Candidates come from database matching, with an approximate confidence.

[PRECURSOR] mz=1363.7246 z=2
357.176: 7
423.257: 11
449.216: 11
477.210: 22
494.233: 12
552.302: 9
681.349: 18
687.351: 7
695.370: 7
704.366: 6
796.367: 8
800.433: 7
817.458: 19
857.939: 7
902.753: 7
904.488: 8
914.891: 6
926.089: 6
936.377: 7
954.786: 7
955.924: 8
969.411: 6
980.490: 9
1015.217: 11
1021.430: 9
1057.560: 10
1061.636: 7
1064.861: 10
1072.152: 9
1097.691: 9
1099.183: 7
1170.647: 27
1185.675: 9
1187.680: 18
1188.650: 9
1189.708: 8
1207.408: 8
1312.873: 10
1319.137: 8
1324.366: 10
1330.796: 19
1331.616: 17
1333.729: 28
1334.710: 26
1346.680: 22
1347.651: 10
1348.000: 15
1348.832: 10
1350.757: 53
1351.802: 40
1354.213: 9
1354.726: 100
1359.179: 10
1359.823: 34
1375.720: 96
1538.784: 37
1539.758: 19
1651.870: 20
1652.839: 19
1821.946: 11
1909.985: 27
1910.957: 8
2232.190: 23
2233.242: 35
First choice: QVEHPLLSGLLYPGLQALDEEYLK with an M+1 precursor
Conf.: 90%
Elemental formula: C126H197N29O38
Intensity explained: 53%
Bonds covered: 13 of 23
Source protein: Tyrosine--tRNA ligase, cytoplasmic (YARS1, P54577)
Residues: 155-178
Order taken from the database: Q1-E3, P5-L6, G9-L10, P13-Q16, A17-L18, Y22-K24
Ion assignments:
m/z 1354.73: p-NH3 2+
m/z 1375.72: y12
m/z 1350.76: b12
m/z 1538.78: y13
m/z 1333.73: b12-NH3
m/z 1170.65: b11-NH3
m/z 2232.19: y20
m/z 477.21: b4-NH3
m/z 1651.87: y14
m/z 817.46: b7
m/z 1187.68: b11
m/z 681.35: y5
m/z 494.23: b4
m/z 423.26: y3
m/z 1821.95: y16
m/z 1057.56: b10-NH3
m/z 1354.21: p-H2O 2+
m/z 552.30: y4
m/z 980.49: y8
m/z 904.49: b8
m/z 796.37: y6
m/z 800.43: b7-NH3
m/z 687.35: b6-NH3
m/z 357.18: b3
m/z 704.37: b6

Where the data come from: The biological source of the sample is Homo sapiens. Experimental condition: material: cell lysate tryptic digest; method: 1D RP UHPLC-MS/MS, 600 min gradient. Protease for the digest: trypsin. Fragmentation technique: HCD.